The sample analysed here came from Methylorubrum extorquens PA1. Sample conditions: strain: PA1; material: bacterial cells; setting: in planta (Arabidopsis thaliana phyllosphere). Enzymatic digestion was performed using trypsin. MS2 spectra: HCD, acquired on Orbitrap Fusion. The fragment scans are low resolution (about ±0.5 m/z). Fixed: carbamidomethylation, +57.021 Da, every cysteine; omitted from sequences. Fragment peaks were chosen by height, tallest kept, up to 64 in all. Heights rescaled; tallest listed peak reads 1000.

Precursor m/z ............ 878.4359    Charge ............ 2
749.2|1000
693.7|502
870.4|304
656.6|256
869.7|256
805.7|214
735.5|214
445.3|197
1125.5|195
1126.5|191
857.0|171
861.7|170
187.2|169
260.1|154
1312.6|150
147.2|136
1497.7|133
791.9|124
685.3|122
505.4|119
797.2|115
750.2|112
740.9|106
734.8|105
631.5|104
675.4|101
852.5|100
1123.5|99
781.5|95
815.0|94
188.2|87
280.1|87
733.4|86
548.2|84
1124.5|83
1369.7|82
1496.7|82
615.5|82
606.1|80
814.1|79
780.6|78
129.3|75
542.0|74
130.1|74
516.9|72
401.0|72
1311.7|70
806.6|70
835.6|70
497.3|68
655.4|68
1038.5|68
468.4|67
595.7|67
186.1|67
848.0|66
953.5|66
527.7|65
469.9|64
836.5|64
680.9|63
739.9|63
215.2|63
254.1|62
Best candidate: (pyro)-QGFETHLRETEGQIK
Posterior probability: 95%
Explained intensity: 36%; Protein match: Ferritin-like domain-containing protein (BK022_08380, A0A1S1P6T4); Location: 47-61; Taxon: Methylorubrum extorquens; Neutral mass: 1754.857 Da; Order taken from the database: Q1-T5, H6-E9, T10-Q13
Ion assignments: 129.3: y1-H2O; 147.2: y1; 260.1: y2; 445.3: y4 or b4; 606.1: y10^2; 655.4: a6; 656.6: y11^2 or b11^2; 675.4: y6; 749.2: b13^2; 805.7: b14^2; 814.1: y14-H2O^2; 869.7: precursor-H2O^2; 870.4: precursor-NH3^2; 1496.7: b13